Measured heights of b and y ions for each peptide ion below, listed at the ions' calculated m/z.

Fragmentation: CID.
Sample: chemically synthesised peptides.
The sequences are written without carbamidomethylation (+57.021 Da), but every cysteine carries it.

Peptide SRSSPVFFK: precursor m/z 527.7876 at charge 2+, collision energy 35
209.606 = 1 = b4 2+
244.140 = 3 = b2
258.132 = 1 = b5 2+
294.181 = 32 = y2
307.666 = 1 = b6 2+
331.172 = 2 = b3
362.705 = 1 = y6 2+
381.201 = 7 = b7 2+
406.221 = 1 = y7 2+
418.204 = 4 = b4
441.250 = 31 = y3
454.735 = 4 = b8 2+
484.272 = 1 = y8 2+
515.257 = 1 = b5
540.318 = 1 = y4
614.326 = 45 = b6
637.371 = 6 = y5
724.403 = 2 = y6
761.394 = 100 = b7
811.435 = 12 = y7
908.462 = 56 = b8

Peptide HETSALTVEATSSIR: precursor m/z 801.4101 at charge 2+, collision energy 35
267.109 = 25 = b2
288.203 = 4 = y2
368.156 = 10 = b3
375.235 = 3 = y3
382.201 = 5 = y7 2+
420.217 = 1 = b8 2+
455.188 = 3 = b4
462.267 = 15 = y4
482.259 = 2 = y9 2+
484.738 = 2 = b9 2+
520.256 = 3 = b10 2+
526.226 = 21 = b5
563.315 = 10 = y5
570.780 = 1 = b11 2+
574.320 = 3 = y11 2+
614.296 = 4 = b12 2+
634.352 = 24 = y6
639.310 = 40 = b6
668.359 = 5 = y13 2+
732.881 = 3 = y14 2+
740.357 = 19 = b7
763.394 = 46 = y7
839.426 = 20 = b8
862.463 = 41 = y8
963.511 = 76 = y9
968.468 = 14 = b9
1039.505 = 12 = b10
1076.595 = 53 = y10
1140.553 = 8 = b11
1147.632 = 20 = y11
1227.585 = 5 = b12
1234.664 = 35 = y12
1314.617 = 2 = b13
1335.711 = 100 = y13
1427.701 = 4 = b14
1464.754 = 14 = y14

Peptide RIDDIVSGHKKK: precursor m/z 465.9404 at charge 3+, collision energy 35
138.108 = 1 = y2 2+
147.113 = 8 = y1
193.113 = 1 = b3 2+
202.155 = 1 = y3 2+
250.627 = 1 = b4 2+
270.684 = 3 = y4 2+
275.208 = 4 = y2
299.195 = 4 = y5 2+
307.169 = 1 = b5 2+
342.711 = 16 = y6 2+
356.703 = 5 = b6 2+
385.219 = 12 = b3
392.245 = 7 = y7 2+
400.219 = 7 = b7 2+
403.303 = 6 = y3
428.730 = 1 = b8 2+
448.787 = 42 = y8 2+
497.259 = 11 = b9 2+
500.246 = 63 = b4
506.301 = 5 = y9 2+
540.362 = 6 = y4
561.307 = 66 = b10 2+
563.814 = 1 = y10 2+
597.383 = 13 = y5
613.330 = 78 = b5
620.356 = 7 = y11 2+
625.354 = 100 = b11 2+
684.415 = 42 = y6
712.399 = 20 = b6
783.484 = 4 = y7
799.431 = 2 = b7
856.452 = 5 = b8
896.568 = 1 = y8
993.511 = 3 = b9
1011.595 = 1 = y9
1121.606 = 1 = b10
1126.621 = 1 = y10

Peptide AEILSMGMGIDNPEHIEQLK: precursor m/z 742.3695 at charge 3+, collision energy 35
259.153 = 1 = y4 2+
260.197 = 1 = y2
314.171 = 11 = b3
384.224 = 1 = y6 2+
388.255 = 1 = y3
427.255 = 6 = b4
448.745 = 1 = y7 2+
497.272 = 3 = y8 2+
514.287 = 8 = b5
517.298 = 1 = y4
554.293 = 4 = y9 2+
611.807 = 6 = y10 2+
630.382 = 1 = y5
645.328 = 4 = b6
668.349 = 4 = y11 2+
696.859 = 12 = y12 2+
702.349 = 3 = b7
762.380 = 11 = y13 2+
767.441 = 1 = y6
790.891 = 56 = y14 2+
798.363 = 1 = b15 2+
833.390 = 4 = b8
854.905 = 1 = b16 2+
856.411 = 34 = y15 2+
890.411 = 3 = b9
896.484 = 1 = y7
899.927 = 100 = y16 2+
919.427 = 1 = b17 2+
956.469 = 79 = y17 2+
993.536 = 1 = y8
1003.495 = 2 = b10
1039.998 = 1 = b19 2+
1077.532 = 1 = y19 2+
1107.579 = 1 = y9
1118.522 = 1 = b11
1222.606 = 1 = y10
1232.565 = 1 = b12
1329.618 = 1 = b13
1335.690 = 1 = y11
1392.712 = 1 = y12

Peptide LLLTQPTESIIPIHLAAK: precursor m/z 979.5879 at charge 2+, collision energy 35
289.187 = 1 = y3
340.259 = 2 = b3
402.271 = 2 = y4
441.307 = 4 = b4
488.321 = 1 = y9 2+
539.330 = 5 = y5
569.366 = 9 = b5
596.358 = 1 = y11 2+
646.882 = 1 = y12 2+
652.414 = 1 = y6
666.419 = 1 = b6
695.409 = 8 = y13 2+
749.467 = 56 = y7
759.438 = 4 = y14 2+
767.466 = 1 = b7
809.962 = 7 = y15 2+
835.498 = 1 = b15 2+
862.551 = 28 = y8
866.504 = 17 = y16 2+
896.509 = 4 = b8
906.535 = 2 = b17 2+
923.046 = 1 = y17 2+
975.635 = 1 = y9
983.541 = 1 = b9
1062.667 = 19 = y10
1096.625 = 9 = b10
1191.710 = 11 = y11
1209.709 = 12 = b11
1292.757 = 4 = y12
1306.762 = 1 = b12
1389.810 = 100 = y13
1419.846 = 2 = b13
1517.869 = 3 = y14
1556.905 = 2 = b14
1618.916 = 2 = y15
1669.989 = 3 = b15
1732.000 = 1 = y16
1741.026 = 1 = b16
1812.063 = 1 = b17

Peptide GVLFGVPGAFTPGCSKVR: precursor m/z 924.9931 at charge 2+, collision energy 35
270.181 = 1 = b3
274.187 = 1 = y2
402.282 = 1 = y3
417.250 = 1 = b4
474.271 = 4 = b5
489.314 = 1 = y4
526.271 = 2 = y9 2+
573.340 = 11 = b6
590.301 = 1 = y11 2+
638.827 = 21 = y12 2+
649.345 = 1 = y5
670.392 = 2 = b7
688.361 = 2 = y13 2+
706.366 = 2 = y6
716.872 = 3 = y14 2+
727.414 = 1 = b8
788.403 = 2 = b16 2+
790.406 = 11 = y15 2+
798.451 = 4 = b9
803.419 = 19 = y7
837.937 = 1 = b17 2+
846.948 = 6 = y16 2+
896.482 = 6 = y17 2+
904.467 = 7 = y8
945.519 = 2 = b10
1046.567 = 4 = b11
1051.535 = 6 = y9
1122.572 = 2 = y10
1143.620 = 2 = b12
1179.594 = 5 = y11
1200.641 = 1 = b13
1276.647 = 100 = y12
1360.672 = 1 = b14
1375.715 = 3 = y13
1432.737 = 3 = y14
1579.805 = 1 = y15
1674.867 = 2 = b17
1692.889 = 1 = y16

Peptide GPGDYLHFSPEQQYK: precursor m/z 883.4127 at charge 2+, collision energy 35
310.176 = 9 = y2
327.130 = 12 = b4
438.235 = 7 = y3
440.214 = 1 = y7 2+
444.206 = 3 = b8 2+
490.193 = 7 = b5
536.248 = 1 = b10 2+
566.293 = 21 = y4
582.278 = 15 = y9 2+
603.277 = 10 = b6
638.820 = 2 = y10 2+
695.336 = 13 = y5
720.351 = 30 = y11 2+
728.828 = 7 = b13 2+
740.336 = 58 = b7
777.865 = 16 = y12 2+
792.389 = 82 = y6
806.376 = 38 = y13 2+
810.360 = 21 = b14 2+
854.902 = 7 = y14 2+
879.421 = 1 = y7
887.405 = 3 = b8
974.437 = 58 = b9
1026.489 = 93 = y8
1071.489 = 1 = b10
1163.548 = 100 = y9
1200.532 = 22 = b11
1276.632 = 26 = y10
1328.591 = 15 = b12
1439.695 = 9 = y11
1456.649 = 17 = b13
1554.722 = 1 = y12
1611.744 = 2 = y13
1619.713 = 6 = b14

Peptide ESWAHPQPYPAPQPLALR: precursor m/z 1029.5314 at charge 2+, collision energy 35
288.203 = 1 = y2
359.240 = 1 = y3
403.161 = 1 = b3
472.324 = 1 = y4
474.198 = 1 = b4
481.793 = 1 = y9 2+
563.324 = 1 = y10 2+
569.377 = 5 = y5
611.257 = 24 = b5
632.791 = 1 = b11 2+
681.317 = 1 = b12 2+
697.436 = 1 = y6
708.310 = 2 = b6
724.406 = 7 = y13 2+
745.347 = 1 = b13 2+
792.936 = 12 = y14 2+
794.488 = 11 = y7
828.454 = 3 = y15 2+
836.369 = 11 = b7
865.525 = 2 = y8
885.934 = 1 = b16 2+
921.494 = 7 = y16 2+
933.421 = 1 = b8
942.476 = 1 = b17 2+
962.578 = 22 = y9
965.010 = 6 = y17 2+
1096.485 = 8 = b9
1125.641 = 2 = y10
1193.537 = 1 = b10
1222.694 = 41 = y11
1264.575 = 4 = b11
1350.753 = 4 = y12
1361.627 = 1 = b12
1447.806 = 100 = y13
1489.686 = 3 = b13
1584.865 = 2 = y14
1586.739 = 1 = b14
1655.902 = 1 = y15
1699.823 = 1 = b15
1770.860 = 1 = b16
1841.981 = 1 = y16
1883.944 = 2 = b17